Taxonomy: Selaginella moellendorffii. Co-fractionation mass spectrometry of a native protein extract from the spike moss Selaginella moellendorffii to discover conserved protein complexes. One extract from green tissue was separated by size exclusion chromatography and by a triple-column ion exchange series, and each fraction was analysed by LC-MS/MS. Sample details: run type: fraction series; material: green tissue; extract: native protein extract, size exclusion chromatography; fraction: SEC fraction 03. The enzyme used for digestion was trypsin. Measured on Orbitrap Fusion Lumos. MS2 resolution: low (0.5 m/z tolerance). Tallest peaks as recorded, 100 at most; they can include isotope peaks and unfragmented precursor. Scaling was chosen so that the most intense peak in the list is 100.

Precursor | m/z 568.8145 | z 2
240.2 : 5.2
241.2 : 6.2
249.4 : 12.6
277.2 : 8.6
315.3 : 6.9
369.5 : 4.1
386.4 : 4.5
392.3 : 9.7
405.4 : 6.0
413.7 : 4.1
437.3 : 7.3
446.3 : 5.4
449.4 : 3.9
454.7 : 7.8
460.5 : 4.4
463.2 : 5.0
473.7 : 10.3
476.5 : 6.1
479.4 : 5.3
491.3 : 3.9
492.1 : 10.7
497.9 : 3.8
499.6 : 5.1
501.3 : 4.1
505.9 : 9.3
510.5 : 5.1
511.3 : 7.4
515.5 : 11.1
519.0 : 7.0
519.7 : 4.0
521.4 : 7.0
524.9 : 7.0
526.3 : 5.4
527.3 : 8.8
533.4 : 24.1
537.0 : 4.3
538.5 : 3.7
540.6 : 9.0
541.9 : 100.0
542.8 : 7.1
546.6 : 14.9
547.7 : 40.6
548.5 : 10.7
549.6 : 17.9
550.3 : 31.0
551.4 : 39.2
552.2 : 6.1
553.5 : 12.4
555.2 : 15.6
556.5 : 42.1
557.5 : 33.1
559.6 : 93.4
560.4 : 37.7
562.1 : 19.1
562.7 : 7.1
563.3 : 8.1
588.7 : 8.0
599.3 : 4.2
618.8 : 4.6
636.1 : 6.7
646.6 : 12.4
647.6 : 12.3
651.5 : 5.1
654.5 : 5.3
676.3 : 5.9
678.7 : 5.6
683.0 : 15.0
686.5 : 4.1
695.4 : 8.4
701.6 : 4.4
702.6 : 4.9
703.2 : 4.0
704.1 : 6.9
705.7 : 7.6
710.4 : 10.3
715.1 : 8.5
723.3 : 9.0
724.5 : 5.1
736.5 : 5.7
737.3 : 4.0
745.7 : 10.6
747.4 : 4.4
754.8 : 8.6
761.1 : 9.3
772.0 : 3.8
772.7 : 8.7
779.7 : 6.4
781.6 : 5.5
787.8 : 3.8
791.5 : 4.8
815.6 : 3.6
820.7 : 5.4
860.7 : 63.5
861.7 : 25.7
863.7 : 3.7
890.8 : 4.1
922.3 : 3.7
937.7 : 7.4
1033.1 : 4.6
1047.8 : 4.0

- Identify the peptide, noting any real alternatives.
  - LYDVSLLEGK, 95%

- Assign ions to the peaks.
  559.6,y5
646.6,y6
745.7,y7
860.7,y8
277.2,b2
392.3,b3
249.4,a2
861.7,y8 iso1

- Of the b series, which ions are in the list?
  b2 and b3.

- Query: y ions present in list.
  y5, y6, y7 and y8.

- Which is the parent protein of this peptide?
  Phosphatidylinositol-3,4,5-trisphosphate 3-phosphatase (SELMODRAFT_167184, D8R200), residues 238 to 247 (other genes whose proteins hold it: 1).

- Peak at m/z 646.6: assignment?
  The peak at m/z 646.6 is y6: the last 6 residues (SLLEGK), charge 1+.